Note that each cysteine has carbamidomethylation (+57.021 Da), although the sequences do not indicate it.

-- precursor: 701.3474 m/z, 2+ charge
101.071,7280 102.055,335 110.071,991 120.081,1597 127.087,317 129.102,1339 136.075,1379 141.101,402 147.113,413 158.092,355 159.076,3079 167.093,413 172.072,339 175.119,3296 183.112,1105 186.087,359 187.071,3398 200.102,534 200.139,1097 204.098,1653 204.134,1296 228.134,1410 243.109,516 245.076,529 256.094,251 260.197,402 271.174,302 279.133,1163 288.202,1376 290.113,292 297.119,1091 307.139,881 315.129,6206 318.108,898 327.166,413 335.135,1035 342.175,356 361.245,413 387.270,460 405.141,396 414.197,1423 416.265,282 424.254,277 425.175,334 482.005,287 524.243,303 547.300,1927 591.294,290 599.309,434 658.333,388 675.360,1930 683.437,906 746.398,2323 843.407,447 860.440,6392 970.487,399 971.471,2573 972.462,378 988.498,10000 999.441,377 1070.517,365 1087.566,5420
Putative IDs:
1. DAQVQNAQCVLR (0.99)
Modified residues: only the fixed ones
Chemical formula: C56H96N20O20S
Calculated mass: 1400.6830 Da
From protein: Keratin, type I cytoskeletal 20 (Krt20, Q9D312)
Protein positions: 140-151
Assigned peaks: y8 (988.498); immonium Q (101.071); y7 (860.440); b3 (315.129); y9 (1087.566); b2 (187.071); y1 (175.119); a2 (159.076); y8-NH3 (971.471); y6 (746.398); y5 (675.360); y4 (547.300); b4 (414.197); QV internal (228.134); y2 (288.202); QV-CO internal (200.139); b3-H2O (297.119); AQ internal (200.102); QN internal (243.109); y3 (387.270); y7-NH3 (843.407); y5-NH3 (658.333); NA internal (186.087); VQN internal (342.175); y1-NH3 (158.092); b5-H2O (524.243); y2-NH3 (271.174)

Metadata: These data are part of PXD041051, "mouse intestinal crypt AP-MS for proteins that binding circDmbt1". Sample species: Mus musculus. Experimental condition: material: intestinal crypt protein extract; treatment: circDmbt1 RNA probe pull-down; extract: biotin RNA probe pull-down eluate. The proteins underwent trypsin digestion. Measured on Q Exactive (HCD).